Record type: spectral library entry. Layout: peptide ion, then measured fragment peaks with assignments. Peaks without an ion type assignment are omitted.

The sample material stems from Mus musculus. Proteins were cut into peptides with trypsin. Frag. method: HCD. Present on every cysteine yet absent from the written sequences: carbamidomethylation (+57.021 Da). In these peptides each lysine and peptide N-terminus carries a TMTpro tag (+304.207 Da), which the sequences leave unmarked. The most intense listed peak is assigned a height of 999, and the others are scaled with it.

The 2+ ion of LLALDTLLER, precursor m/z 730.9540
175.119 595 y1+
305.215 158 tag ion
390.302 85 a1+
418.298 505 b1+
531.383 233 b2+
602.421 224 b3+
631.377 999 y5+
715.503 117 b4+
830.531 568 b5+
859.489 117 y7+
930.526 145 y8+
931.584 103 b6+
1043.607 425 y9+
1044.657 128 b7+
How sure: 0.99